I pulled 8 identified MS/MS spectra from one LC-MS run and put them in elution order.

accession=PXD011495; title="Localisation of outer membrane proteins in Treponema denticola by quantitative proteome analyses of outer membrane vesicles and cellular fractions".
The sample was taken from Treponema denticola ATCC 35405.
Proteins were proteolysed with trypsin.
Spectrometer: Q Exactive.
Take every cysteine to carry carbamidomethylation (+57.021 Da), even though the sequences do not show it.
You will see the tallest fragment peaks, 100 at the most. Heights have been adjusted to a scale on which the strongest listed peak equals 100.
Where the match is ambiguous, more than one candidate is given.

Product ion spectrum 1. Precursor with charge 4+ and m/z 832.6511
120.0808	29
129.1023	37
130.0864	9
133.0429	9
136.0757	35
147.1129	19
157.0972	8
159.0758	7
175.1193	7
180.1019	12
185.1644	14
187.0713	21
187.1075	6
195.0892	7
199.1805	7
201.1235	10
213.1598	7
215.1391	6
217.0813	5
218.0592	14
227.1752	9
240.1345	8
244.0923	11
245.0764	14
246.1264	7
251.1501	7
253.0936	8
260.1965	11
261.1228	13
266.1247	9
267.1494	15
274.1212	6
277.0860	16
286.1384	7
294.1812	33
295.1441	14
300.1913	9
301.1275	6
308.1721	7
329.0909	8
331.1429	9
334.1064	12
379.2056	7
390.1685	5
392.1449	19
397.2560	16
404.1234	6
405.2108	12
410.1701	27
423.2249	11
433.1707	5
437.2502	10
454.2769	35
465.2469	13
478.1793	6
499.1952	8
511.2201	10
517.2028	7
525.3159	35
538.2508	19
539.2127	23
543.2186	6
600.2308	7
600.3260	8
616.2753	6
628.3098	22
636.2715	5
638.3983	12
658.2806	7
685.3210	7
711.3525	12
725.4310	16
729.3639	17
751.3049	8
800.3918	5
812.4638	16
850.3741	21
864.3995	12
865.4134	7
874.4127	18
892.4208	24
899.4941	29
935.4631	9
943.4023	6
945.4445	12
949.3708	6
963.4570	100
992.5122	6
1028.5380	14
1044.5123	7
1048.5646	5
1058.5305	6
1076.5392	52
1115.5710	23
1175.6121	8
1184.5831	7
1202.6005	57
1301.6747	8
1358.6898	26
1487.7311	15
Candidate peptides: {"IVDHYTYALVGEGCLM[+15.9949]EGVSSESSSLAGHLK with an M+2 precursor": "confident"}
Fragment annotation: y1-H2O = 129.1023, y1-NH3 = 130.0864, imm C(cam) = 133.0429, imm Y = 136.0757, y1 = 147.1129, int VG = 157.0972, int GE-CO = 159.0758, a2 = 185.1644, int GE = 187.0713, int VS = 187.1075, int GH = 195.0892, int SL = 201.1235, b2 = 213.1598, int SE = 217.0813, int GC = 218.0592, int GEG = 244.0923, int CL-CO = 246.1264, int HL = 251.1501, int DH = 253.0936, y2 = 260.1965, int AGH = 266.1247, int CL = 274.1212, int M[+15.9949]E = 277.0860, int VGE = 286.1384, a3 = 300.1913, int HY = 301.1275, int GHL = 308.1721, int GCL = 331.1429, int M[+15.9949]EG = 334.1064, int LM[+15.9949]E = 390.1685, y3 = 397.2560, int GEGC = 404.1234, y4-NH3 = 437.2502, y4 = 454.2769, b4 = 465.2469, int GCLM[+15.9949] = 478.1793, int DHYT = 517.2028, y5 = 525.3159, b5 = 628.3098, y6 = 638.3983, b6-H2O = 711.3525, y7 = 725.4310, b6 = 729.3639, y8 = 812.4638, b7 = 892.4208, y9 = 899.4941, a8 = 935.4631, b8-H2O = 945.4445, b8 = 963.4570, y10 = 1028.5380, b9-H2O = 1058.5305, b9 = 1076.5392, y11 = 1115.5710, b10 = 1175.6121, y12-H2O = 1184.5831, y12 = 1202.6005, y13 = 1301.6747, y14 = 1358.6898, y15 = 1487.7311

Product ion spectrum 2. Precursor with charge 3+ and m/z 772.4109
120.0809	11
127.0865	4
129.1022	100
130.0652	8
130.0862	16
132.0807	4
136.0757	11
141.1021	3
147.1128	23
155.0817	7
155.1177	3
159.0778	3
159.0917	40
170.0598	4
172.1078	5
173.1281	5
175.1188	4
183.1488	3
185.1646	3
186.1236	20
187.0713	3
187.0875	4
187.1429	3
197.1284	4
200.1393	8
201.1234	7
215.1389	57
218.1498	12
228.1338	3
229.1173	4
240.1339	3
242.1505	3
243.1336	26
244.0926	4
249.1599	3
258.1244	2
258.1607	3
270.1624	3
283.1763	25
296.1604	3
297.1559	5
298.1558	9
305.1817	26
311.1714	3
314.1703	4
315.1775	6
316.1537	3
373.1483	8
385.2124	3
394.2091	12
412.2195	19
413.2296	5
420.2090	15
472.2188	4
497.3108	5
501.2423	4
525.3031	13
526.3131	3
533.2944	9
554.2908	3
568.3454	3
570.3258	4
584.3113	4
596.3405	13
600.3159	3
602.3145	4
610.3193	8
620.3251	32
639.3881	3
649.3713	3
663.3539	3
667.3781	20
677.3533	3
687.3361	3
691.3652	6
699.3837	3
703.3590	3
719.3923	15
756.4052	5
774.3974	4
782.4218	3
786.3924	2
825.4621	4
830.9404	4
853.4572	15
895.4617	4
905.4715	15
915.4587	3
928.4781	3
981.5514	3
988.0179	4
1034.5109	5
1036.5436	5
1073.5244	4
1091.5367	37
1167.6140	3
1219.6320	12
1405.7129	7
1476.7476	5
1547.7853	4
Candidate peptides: {"IEPGKELAAWKGEWVSLDSAK with an M+1 precursor": "confident"}
Fragment annotation: int PG-CO = 127.0865, y1-H2O = 129.1022, y1-NH3 = 130.0862, y1 = 147.1128, int PG = 155.0817, int SA = 159.0778, imm W = 159.0917, int GK = 186.1236, int GE = 187.0713, y2-H2O = 200.1393, y2-NH3 = 201.1234, a2 = 215.1389, y2 = 218.1498, int LD = 229.1173, b2 = 243.1336, int AW = 258.1244, int PGK = 283.1763, int ELA-H2O = 296.1604, y3 = 305.1817, int ELA = 314.1703, int GEW = 373.1483, int EPGK = 412.2195, y4 = 420.2090, int GEWV = 472.2188, a5 = 497.3108, int WKGE = 501.2423, b5 = 525.3031, y5 = 533.2944, int PGKELA = 596.3405, y6-H2O = 602.3145, y11²⁺ = 610.3193, y6 = 620.3251, y19³⁺ = 691.3652, y12²⁺ = 703.3590, y7 = 719.3923, y14²⁺ = 774.3974, y15²⁺ = 830.9404, y16²⁺ = 895.4617, y8 = 905.4715, y18²⁺ = 988.0179, y9 = 1034.5109, y19²⁺ = 1036.5436, y10-H2O = 1073.5244, y10 = 1091.5367, y11 = 1219.6320, y12 = 1405.7129, y13 = 1476.7476, y14 = 1547.7853

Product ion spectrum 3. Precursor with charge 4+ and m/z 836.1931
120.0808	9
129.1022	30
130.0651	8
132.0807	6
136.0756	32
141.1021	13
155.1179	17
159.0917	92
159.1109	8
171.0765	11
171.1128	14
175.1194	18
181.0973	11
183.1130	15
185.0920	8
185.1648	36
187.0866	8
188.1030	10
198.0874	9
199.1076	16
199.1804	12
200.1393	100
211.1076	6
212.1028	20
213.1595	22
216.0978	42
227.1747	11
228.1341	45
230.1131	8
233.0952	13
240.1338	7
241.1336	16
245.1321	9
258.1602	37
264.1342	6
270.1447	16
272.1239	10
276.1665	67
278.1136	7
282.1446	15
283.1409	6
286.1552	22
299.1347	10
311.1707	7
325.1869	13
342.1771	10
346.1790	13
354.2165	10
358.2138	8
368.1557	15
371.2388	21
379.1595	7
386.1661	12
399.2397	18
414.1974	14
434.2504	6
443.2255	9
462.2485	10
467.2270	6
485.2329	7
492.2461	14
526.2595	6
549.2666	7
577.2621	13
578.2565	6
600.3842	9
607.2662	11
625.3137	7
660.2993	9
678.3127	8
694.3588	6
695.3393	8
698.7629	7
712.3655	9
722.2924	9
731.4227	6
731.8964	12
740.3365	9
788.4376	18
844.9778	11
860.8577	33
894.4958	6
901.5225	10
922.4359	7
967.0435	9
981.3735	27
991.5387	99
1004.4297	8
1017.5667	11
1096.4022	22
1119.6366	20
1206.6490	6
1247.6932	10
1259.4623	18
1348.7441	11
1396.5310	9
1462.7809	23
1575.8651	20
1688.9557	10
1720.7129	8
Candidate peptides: {"NINTTSVPTTNYTMLIINTQKPYMTKPVR with an M+2 precursor": "confident"}
Fragment annotation: imm Y = 136.0756, y1 = 175.1194, a2 = 200.1393, b2-NH3 = 211.1076, b2 = 228.1341, b3 = 342.1771, int TML = 346.1790, y3-NH3 = 354.2165, int MLI = 358.2138, y3 = 371.2388, int TNY = 379.1595, int PTTN = 414.1974, b4 = 443.2255, b5-H2O = 526.2595, int PTTNY = 577.2621, y5 = 600.3842, int PTTNYT = 678.3127, b7-H2O = 712.3655, y6 = 731.4227, y12²⁺ = 731.8964, y13²⁺ = 788.4376, y14²⁺ = 844.9778, y7 = 894.4958, y15²⁺ = 901.5225, y16²⁺ = 967.0435, y8 = 991.5387, y17²⁺ = 1017.5667, y9 = 1119.6366, y20²⁺ = 1206.6490, y10 = 1247.6932, y11 = 1348.7441, y12 = 1462.7809, y13 = 1575.8651, y14 = 1688.9557

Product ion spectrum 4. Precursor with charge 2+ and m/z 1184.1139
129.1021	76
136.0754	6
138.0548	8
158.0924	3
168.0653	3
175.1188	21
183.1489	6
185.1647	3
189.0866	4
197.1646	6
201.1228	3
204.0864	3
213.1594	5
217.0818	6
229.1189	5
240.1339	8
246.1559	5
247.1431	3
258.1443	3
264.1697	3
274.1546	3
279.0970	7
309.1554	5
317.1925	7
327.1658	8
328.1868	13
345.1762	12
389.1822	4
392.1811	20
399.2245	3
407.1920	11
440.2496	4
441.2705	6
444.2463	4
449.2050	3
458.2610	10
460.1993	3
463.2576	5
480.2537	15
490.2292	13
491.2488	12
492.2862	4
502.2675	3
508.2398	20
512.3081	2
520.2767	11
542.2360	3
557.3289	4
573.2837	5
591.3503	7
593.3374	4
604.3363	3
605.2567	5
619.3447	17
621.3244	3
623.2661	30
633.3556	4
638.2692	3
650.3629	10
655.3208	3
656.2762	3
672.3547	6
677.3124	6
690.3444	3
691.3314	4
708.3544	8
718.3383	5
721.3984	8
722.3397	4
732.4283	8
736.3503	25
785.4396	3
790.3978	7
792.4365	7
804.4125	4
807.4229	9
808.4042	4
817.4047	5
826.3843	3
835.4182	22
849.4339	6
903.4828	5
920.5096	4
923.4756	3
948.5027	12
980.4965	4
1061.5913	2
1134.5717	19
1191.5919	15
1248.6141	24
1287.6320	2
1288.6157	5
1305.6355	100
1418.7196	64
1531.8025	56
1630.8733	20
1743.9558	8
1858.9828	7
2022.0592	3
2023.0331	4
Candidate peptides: {"SEKYDLVIIGGGPGGMAAGIYAAR with an M+1 precursor": "confident"}
Fragment annotation: imm Y = 136.0754, y1-NH3 = 158.0924, y1 = 175.1188, int LV-CO = 185.1647, a2 = 189.0866, int DL-CO = 201.1228, int LV = 213.1594, b2 = 217.0818, int DL = 229.1189, int EK-H2O = 240.1339, y2 = 246.1559, int EK = 258.1443, int YD = 279.0970, y3 = 317.1925, b3-H2O = 327.1658, int DLV = 328.1868, b3 = 345.1762, int YDL = 392.1811, int KYD = 407.1920, int DLVI = 441.2705, y4 = 480.2537, b4-H2O = 490.2292, int YDLV = 491.2488, b4 = 508.2398, int KYDL = 520.2767, y5 = 593.3374, b5-H2O = 605.2567, b5 = 623.2661, y6 = 650.3629, a6 = 708.3544, b6-H2O = 718.3383, y7 = 721.3984, b6 = 736.3503, y8 = 792.4365, y18-NH3²⁺ = 807.4229, b7-H2O = 817.4047, b7 = 835.4182, a8 = 920.5096, y9 = 923.4756, b8 = 948.5027, y10 = 980.4965, b9 = 1061.5913, y12 = 1134.5717, y13 = 1191.5919, y14 = 1248.6141, y15-NH3 = 1288.6157, y15 = 1305.6355, y16 = 1418.7196, y17 = 1531.8025, y18 = 1630.8733, y19 = 1743.9558, y20 = 1858.9828, y21 = 2022.0592

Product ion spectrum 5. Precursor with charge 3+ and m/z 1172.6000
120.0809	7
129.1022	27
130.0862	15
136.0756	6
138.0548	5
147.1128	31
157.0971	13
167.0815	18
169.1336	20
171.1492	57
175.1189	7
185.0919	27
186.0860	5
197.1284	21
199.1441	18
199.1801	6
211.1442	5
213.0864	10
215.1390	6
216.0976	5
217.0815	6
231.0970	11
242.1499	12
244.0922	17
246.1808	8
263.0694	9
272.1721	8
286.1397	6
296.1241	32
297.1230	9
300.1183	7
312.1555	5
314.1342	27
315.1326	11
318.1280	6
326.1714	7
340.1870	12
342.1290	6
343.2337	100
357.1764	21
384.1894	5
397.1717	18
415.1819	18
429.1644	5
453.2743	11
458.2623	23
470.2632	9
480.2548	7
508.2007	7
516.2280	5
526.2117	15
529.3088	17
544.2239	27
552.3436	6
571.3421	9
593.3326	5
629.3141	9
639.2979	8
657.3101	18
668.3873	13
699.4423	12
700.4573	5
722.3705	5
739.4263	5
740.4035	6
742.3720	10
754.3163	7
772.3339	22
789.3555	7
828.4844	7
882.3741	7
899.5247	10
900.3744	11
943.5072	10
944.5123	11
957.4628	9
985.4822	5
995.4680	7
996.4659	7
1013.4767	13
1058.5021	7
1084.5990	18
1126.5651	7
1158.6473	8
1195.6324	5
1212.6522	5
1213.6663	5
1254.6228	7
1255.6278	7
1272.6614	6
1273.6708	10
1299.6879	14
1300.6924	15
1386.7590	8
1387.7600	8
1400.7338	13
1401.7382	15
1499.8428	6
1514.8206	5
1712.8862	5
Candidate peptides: {"VVPSETELDQLLQGEVDM[+15.9949]LTSQGQAEKIDPVK with an M+3 precursor": "fairly confident"}
Fragment annotation: y1-H2O = 129.1022, y1-NH3 = 130.0862, y1 = 147.1128, a2 = 171.1492, b2 = 199.1441, y2 = 246.1808, int GEV = 286.1397, int PSE-H2O = 296.1241, int SET-H2O = 300.1183, int DPV = 312.1555, int PSE = 314.1342, int QGE = 315.1326, int SET = 318.1280, int IDP = 326.1714, y3 = 343.2337, int LDQ = 357.1764, int PSET = 415.1819, y4 = 458.2623, int LDQL = 470.2632, int PSETE = 544.2239, y5 = 571.3421, int PSETEL = 657.3101, y6 = 699.4423, b7 = 742.3720, y7 = 828.4844, y8 = 899.5247, y10 = 1084.5990, y11-NH3 = 1195.6324, y11 = 1212.6522, y11 13C = 1213.6663, y12 = 1299.6879, y12 13C = 1300.6924, y13 = 1400.7338, y13 13C = 1401.7382

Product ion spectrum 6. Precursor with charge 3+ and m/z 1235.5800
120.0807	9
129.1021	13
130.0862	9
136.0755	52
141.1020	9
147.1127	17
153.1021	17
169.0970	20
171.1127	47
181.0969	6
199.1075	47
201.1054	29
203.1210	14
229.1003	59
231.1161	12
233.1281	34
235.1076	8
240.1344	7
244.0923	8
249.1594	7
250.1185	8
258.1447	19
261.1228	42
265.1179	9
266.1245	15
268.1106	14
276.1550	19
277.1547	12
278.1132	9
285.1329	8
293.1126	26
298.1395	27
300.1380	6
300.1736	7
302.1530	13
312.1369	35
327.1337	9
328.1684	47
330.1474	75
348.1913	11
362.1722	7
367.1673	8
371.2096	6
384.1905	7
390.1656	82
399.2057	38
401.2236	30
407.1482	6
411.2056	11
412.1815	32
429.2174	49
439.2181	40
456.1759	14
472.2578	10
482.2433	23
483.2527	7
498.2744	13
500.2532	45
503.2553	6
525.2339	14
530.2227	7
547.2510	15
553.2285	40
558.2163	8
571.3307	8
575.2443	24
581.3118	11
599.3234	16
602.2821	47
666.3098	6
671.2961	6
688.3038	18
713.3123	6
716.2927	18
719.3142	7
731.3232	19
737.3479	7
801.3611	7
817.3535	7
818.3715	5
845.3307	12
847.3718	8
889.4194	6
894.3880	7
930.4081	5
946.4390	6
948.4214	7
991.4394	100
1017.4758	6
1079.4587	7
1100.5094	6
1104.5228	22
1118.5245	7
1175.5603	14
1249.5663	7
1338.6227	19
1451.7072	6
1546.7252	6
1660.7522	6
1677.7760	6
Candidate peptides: {"TPMVAVFDTAFHQTMPAENYIYALPYEYYEK with an M+2 precursor": "fairly confident"}
Fragment annotation: imm F = 120.0807, y1-H2O = 129.1021, y1-NH3 = 130.0862, imm Y = 136.0755, int PA-CO = 141.1020, y1 = 147.1127, int PA = 169.0970, a2 = 171.1127, b2-H2O = 181.0969, b2 = 199.1075, int PM-CO = 201.1054, int MV-CO = 203.1210, int PM = 229.1003, int MV = 231.1161, int PY-CO = 233.1281, int YA = 235.1076, int EN = 244.0923, int YI-CO = 249.1594, int NY-CO = 250.1185, y2-H2O = 258.1447, int PY = 261.1228, int YE-CO = 265.1179, int HQ = 266.1245, y2 = 276.1550, int YI = 277.1547, int NY = 278.1132, int FH = 285.1329, int YE = 293.1126, int PAE = 298.1395, int MPA = 300.1380, a3 = 302.1530, b3-H2O = 312.1369, int YY = 327.1337, int PMV = 328.1684, b3 = 330.1474, int IYA = 348.1913, int VFD = 362.1722, int PYE = 390.1656, int PMVA = 399.2057, a4 = 401.2236, b4-H2O = 411.2056, int PAEN = 412.1815, b4 = 429.2174, y3 = 439.2181, int YEY = 456.1759, a5 = 472.2578, b5-H2O = 482.2433, int PMVAV = 498.2744, b5 = 500.2532, int PYEY = 553.2285, a6 = 571.3307, int PAENY = 575.2443, b6-H2O = 581.3118, b6 = 599.3234, y4 = 602.2821, y5-H2O = 713.3123, int PYEYY = 716.2927, y5 = 731.3232, int PYEYYE = 845.3307, y6 = 894.3880, y7 = 991.4394, y8 = 1104.5228, y9 = 1175.5603, y10 = 1338.6227, y11 = 1451.7072, b14 = 1546.7252, b15-NH3 = 1660.7522, b15 = 1677.7760

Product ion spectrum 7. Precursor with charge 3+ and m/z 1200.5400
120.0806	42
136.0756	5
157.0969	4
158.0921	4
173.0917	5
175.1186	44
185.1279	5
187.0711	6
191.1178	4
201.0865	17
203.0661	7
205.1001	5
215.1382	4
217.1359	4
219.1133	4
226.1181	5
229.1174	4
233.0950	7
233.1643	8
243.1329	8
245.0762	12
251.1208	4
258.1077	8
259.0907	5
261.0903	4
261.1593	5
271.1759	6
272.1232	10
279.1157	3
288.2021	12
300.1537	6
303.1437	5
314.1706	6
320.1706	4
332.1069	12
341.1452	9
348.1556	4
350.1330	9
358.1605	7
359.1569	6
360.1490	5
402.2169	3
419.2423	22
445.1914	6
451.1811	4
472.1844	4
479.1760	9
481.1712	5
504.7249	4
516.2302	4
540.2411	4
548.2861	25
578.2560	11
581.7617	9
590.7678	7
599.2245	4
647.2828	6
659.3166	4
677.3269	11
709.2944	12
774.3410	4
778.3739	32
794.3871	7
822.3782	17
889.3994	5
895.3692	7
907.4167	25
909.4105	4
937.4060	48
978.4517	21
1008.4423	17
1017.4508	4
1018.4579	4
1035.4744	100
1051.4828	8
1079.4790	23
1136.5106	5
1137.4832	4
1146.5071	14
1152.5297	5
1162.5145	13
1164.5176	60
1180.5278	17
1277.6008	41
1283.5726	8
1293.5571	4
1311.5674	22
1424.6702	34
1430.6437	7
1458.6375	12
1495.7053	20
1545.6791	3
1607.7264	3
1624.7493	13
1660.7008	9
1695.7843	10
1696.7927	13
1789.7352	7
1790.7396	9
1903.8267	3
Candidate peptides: {"YREEMIDAATMFSDELAEAFLEGAETEEMIR with an M+2 precursor": "confident"}
Fragment annotation: imm F = 120.0806, imm Y = 136.0756, y1-NH3 = 158.0921, int AT = 173.0917, y1 = 175.1186, int LA = 185.1279, int DA = 187.0711, int AF-CO = 191.1178, int AE = 201.0865, int SD = 203.0661, int TM-CO = 205.1001, int EL-CO = 215.1382, int AF = 219.1133, int ID = 229.1174, int TM = 233.0950, int FL-CO = 233.1643, int EL = 243.1329, int DE = 245.0762, int MF-CO = 251.1208, int DAA = 258.1077, int EE = 259.0907, int EM = 261.0903, int FL = 261.1593, y2-NH3 = 271.1759, int AEA = 272.1232, int MF = 279.1157, y2 = 288.2021, int IDA = 300.1537, b2-NH3 = 303.1437, int ELA = 314.1706, b2 = 320.1706, int SDE = 332.1069, int EAF = 348.1556, int FSD = 350.1330, int DEL = 358.1605, int DAAT = 359.1569, y3-NH3 = 402.2169, y3 = 419.2423, int SDEL = 445.1914, int FSDE = 479.1760, int MFSD = 481.1712, b8²⁺ = 504.7249, b9²⁺ = 540.2411, y4 = 548.2861, b4 = 578.2560, b10-H2O²⁺ = 581.7617, b10²⁺ = 590.7678, b11-H2O²⁺ = 647.2828, y5-H2O = 659.3166, y5 = 677.3269, b5 = 709.2944, y6 = 778.3739, a6 = 794.3871, b6 = 822.3782, y7-H2O = 889.3994, b15²⁺ = 895.3692, y7 = 907.4167, a7 = 909.4105, b7 = 937.4060, y8 = 978.4517, b8 = 1008.4423, y9 = 1035.4744, a9 = 1051.4828, b9 = 1079.4790, y10-H2O = 1146.5071, a10 = 1152.5297, b10-H2O = 1162.5145, y10 = 1164.5176, b10 = 1180.5278, y11 = 1277.6008, a11 = 1283.5726, b11-H2O = 1293.5571, b11 = 1311.5674, y12 = 1424.6702, a12 = 1430.6437, b12 = 1458.6375, y13 = 1495.7053, b13 = 1545.6791, y14-NH3 = 1607.7264, y14 = 1624.7493, b14 = 1660.7008, y15 = 1695.7843, y15 13C = 1696.7927, b15 = 1789.7352, b15 13C = 1790.7396

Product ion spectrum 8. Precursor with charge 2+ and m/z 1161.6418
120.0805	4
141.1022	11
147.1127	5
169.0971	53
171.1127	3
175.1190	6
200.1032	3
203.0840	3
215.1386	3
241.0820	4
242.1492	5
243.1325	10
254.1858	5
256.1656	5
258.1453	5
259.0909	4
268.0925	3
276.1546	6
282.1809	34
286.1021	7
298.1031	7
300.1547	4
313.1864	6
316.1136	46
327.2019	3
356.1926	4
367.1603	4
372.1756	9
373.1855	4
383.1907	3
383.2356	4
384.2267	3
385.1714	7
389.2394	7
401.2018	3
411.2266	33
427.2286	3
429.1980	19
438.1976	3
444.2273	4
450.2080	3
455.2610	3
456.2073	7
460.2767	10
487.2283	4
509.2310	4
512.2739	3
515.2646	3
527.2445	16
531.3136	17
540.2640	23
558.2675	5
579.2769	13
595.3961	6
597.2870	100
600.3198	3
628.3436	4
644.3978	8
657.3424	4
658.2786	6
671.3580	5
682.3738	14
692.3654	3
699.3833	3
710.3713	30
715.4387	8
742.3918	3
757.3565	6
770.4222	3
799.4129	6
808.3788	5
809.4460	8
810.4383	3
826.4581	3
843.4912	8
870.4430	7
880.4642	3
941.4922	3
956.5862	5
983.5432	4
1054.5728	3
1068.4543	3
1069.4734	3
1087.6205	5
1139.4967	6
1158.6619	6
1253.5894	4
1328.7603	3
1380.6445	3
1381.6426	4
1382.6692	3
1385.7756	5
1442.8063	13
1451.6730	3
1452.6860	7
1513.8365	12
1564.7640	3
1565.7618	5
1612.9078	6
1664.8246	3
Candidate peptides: {"[+26.0157]-AAIEEGIVAGGGLAMIQAIAALEK": "fairly confident"}
Fragment annotation: a2 = 141.1022, y1 = 147.1127, b2 = 169.0971, int GI = 171.1127, int QA = 200.1032, int AM = 203.0840, int IE-CO = 215.1386, int EE-H2O = 241.0820, int IQ = 242.1492, int IE = 243.1325, a3 = 254.1858, int AIA = 256.1656, y2-H2O = 258.1453, int EE = 259.0909, y2 = 276.1546, b3 = 282.1809, int EEG-H2O = 298.1031, int EGI = 300.1547, int IQA = 313.1864, int EEG = 316.1136, int AIAA = 327.2019, int IEE = 372.1756, int QAIA = 384.2267, y3 = 389.2394, b4 = 411.2266, int IEEG = 429.1980, int AMIQ = 444.2273, y4 = 460.2767, a5 = 512.2739, y5 = 531.3136, b5 = 540.2640, b6-H2O = 579.2769, b6 = 597.2870, y6 = 644.3978, a7 = 682.3738, b7-H2O = 692.3654, b7 = 710.3713, y7 = 715.4387, b8 = 809.4460, y8-NH3 = 826.4581, y8 = 843.4912, b9 = 880.4642, y9 = 956.5862, y10 = 1087.6205, y11 = 1158.6619, y13 = 1328.7603, y14 = 1385.7756, y15 = 1442.8063, y16 = 1513.8365, y17 = 1612.9078